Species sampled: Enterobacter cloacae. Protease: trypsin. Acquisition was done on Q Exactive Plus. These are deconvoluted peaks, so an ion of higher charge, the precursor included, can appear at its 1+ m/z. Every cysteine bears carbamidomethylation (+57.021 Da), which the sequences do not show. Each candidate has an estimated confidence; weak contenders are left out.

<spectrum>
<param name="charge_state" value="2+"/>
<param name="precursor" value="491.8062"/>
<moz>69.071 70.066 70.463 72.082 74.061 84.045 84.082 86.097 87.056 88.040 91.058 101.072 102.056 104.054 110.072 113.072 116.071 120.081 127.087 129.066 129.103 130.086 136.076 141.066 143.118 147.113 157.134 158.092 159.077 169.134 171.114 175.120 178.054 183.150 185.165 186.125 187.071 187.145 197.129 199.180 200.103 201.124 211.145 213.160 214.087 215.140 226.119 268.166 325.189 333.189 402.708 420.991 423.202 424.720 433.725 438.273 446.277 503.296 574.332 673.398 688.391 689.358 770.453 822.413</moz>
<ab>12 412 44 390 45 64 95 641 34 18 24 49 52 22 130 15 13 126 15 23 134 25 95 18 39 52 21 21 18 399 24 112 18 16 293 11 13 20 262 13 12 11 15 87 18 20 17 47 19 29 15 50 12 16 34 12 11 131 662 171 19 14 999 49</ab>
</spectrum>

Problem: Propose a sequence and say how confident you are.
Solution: VIPVAGLGTR, probability 0.99

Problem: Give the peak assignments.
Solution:
y1	175.120
y3	333.189
y4	446.277
y5	503.296
y6	574.332
y7	673.398
y8	770.453
b2	213.160
y1-NH3	158.092
a2	185.165
int AG-CO	101.072
int AG	129.066
int GT-H2O	141.066
int VA-CO	143.118
int GT	159.077
int PV-CO	169.134
int VA	171.114
int IP-CO	183.150
int PV	197.129
int IP	211.145
int PVA	268.166
int PVAG	325.189
int PVAGL	438.273
P immonium	70.066
V immonium	72.082
T immonium	74.061
L/I immonium	86.097